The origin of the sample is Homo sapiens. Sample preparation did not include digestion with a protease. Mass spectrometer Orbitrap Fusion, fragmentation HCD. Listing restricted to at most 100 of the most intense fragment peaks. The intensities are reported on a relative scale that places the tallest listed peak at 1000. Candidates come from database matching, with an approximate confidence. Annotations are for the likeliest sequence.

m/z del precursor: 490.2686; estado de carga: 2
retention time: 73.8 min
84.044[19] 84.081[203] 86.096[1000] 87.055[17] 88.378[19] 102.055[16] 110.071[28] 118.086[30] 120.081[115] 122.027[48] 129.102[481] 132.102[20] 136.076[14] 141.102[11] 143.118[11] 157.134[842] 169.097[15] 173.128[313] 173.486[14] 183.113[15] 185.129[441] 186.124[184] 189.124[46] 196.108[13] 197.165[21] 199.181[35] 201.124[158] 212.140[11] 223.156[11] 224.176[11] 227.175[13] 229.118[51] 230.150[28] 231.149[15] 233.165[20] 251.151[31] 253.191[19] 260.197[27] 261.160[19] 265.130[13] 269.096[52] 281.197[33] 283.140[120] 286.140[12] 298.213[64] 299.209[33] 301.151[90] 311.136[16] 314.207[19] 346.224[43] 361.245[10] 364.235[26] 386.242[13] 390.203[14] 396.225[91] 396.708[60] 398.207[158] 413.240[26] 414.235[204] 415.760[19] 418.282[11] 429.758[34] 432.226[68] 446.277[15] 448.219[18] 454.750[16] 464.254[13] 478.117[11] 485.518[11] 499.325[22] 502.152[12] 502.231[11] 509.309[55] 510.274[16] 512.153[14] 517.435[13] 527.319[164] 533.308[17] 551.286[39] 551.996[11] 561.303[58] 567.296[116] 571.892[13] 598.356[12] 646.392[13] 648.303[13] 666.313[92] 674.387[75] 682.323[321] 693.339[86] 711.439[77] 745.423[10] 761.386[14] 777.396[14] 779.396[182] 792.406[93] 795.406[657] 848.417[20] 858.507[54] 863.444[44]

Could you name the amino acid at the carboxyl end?
C (cysteine).

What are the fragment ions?
* 122.027 = y1 +C
* 269.096 = y2 +F
* 510.274 = y4 +KI
* 567.296 = y5 +G
* 682.323 = y6 +D
* 795.406 = y7 +I
* 398.207 = y7++
* 454.750 = y8++ +I
* 185.129 = b2 +AI
* 298.213 = b3 +I
* 413.240 = b4 +D
* 598.356 = b6 +GK
* 711.439 = b7 +I
* 858.507 = b8 +F
* 429.758 = b8++
* 777.396 = y7-H2O
* 157.134 = a2
* 186.124 = internal-GK
* 199.181 = internal-II-CO
* 227.175 = internal-II
* 229.118 = internal-ID
* 233.165 = internal-IF-CO
* 261.160 = internal-IF
* 286.140 = internal-IDG
* 299.209 = internal-GKI
* 301.151 = internal-DGK
* 414.235 = internal-IDGK
* 446.277 = internal-GKIF
* 84.081 = imm. K-NH3
* 86.096 = imm. L/I
* 120.081 = imm. F

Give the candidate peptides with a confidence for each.
AIIDGKIFC
Chance of being right: 0.99
Alternative assignments: none close
Probably mixed in: SLLDSCTKL/2 at m/z 490.26, with y1 132.102, b2 201.124, y2 260.197, b3 314.207, y3 361.245, y4 464.254, y5 551.286, y6 666.313, y7 779.396, b8 848.417